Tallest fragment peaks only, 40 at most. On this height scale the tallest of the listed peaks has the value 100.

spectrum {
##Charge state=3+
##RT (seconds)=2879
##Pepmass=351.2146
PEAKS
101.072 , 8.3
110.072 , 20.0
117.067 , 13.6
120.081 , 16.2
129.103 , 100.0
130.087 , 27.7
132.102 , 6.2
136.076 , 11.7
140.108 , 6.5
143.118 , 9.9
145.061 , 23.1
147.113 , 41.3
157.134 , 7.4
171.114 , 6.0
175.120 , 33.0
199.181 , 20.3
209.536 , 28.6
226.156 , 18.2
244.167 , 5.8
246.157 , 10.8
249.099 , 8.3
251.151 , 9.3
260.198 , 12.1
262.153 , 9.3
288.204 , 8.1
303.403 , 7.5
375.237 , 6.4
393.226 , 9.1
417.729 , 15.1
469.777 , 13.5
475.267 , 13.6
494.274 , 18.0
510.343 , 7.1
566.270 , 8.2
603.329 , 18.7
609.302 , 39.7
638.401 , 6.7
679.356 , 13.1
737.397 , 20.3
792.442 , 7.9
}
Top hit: LGDKQHLIK [0.99]
Modifications: none | Calculated mass: 1050.6186 Da | Precursor error: +3.2 ppm | Intensity explained: 42% | Backbone bonds with an ion: 7 of 8 | Order taken from the database: D3-K4
Peaks accounted for: y1-H2O = 129.103, y1 = 147.113, y1-NH3 = 130.087, H immonium = 110.072, y8²⁺ = 469.777, b6 = 679.356, y2 = 260.198, a2 = 143.118, Q immonium = 101.072, b7 = 792.442, y4 = 510.343, y5 = 638.401, y6-NH3²⁺ = 375.237, b2 = 171.114
Another precursor seems to contribute: SGAPKDTFAR, charge 3, m/z 350.52; its peaks: b2 = 145.061, y1 = 175.120, y2 = 246.157, y3 = 393.226, y4 = 494.274, y5 = 609.302, y6 = 737.397

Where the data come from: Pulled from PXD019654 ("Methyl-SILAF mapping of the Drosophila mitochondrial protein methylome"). Sample source (organism): Drosophila melanogaster. enzyme=trypsin. Precursor fragmentation: HCD.